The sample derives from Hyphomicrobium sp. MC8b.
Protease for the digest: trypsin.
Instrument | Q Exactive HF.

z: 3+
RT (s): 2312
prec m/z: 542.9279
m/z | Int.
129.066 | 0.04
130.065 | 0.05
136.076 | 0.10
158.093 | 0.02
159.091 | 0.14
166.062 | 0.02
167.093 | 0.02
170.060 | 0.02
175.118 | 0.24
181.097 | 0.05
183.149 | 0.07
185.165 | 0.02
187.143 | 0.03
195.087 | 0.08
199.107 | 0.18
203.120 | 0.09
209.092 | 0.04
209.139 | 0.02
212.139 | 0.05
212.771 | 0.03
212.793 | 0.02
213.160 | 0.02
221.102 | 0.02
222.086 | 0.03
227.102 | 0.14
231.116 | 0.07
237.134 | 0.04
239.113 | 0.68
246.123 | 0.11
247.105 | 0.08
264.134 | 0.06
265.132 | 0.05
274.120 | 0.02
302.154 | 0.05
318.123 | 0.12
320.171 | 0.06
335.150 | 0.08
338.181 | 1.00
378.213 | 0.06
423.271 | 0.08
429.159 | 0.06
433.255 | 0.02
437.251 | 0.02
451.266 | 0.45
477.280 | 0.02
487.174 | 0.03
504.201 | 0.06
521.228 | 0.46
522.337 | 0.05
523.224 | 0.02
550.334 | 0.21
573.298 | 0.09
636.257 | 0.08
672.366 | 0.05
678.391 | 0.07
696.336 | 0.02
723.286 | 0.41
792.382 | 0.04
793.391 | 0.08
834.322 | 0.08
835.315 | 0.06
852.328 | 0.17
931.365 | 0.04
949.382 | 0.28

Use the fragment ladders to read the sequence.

The precursor at m/z 542.9279 with charge 3+ has a neutral mass of 1625.762 Da.

y series from the C-terminal end, starting value H2O + H+ (19.018):
y1 175.118: +156.100 = R
y2 335.150: +160.032 = C(+57.02)
y3 521.228: +186.078 = W
y4 636.257: +115.029 = D
y5 723.286: +87.029 = S
y6 852.328: +129.042 = E
y7 949.382: +97.054 = P
What is left from the last y ion to MH+: 677.39 = an unresolved gap

b series, reading in from the N-terminus, initial value a proton (1.007):
b2 239.113: +238.106 = a gap (could be H + T, in either order)
b3 338.181: +99.068 = V
b4 451.266: +113.085 = L/I
b5 550.334: +99.068 = V
b6 678.391: +128.057 = Q

Combined: [gap 238.106]VLVQPESDWC(+57.02)R. These steps give only the mass of each gap. I and L are not distinguished.

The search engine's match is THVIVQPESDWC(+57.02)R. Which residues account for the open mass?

TH accounts for the 238.106 gap (calc. 238.107).
Peptide mass: 1625.762 Da (calculated).

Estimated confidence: 0.99
Fragment ions: 158.093 y_1-NH3, 159.091 immonium W, 175.118 y_1, 185.165 internal VI-CO, 199.107 internal PE-CO, 209.092 internal PE-H2O, 209.139 internal HV-CO, 213.160 internal VI, 221.102 b_2-H2O, 227.102 internal PE, 237.134 internal HV, 239.113 b_2, 318.123 y_2-NH3, 320.171 b_3-H2O, 335.150 y_2, 338.181 b_3, 423.271 a_4, 429.159 internal PESD, 433.255 b_4-H2O, 451.266 b_4, 504.201 y_3-NH3, 521.228 y_3, 522.337 a_5, 550.334 b_5, 636.257 y_4, 678.391 b_6, 723.286 y_5, 834.322 y_6-H2O, 852.328 y_6, 931.365 y_7-H2O, 949.382 y_7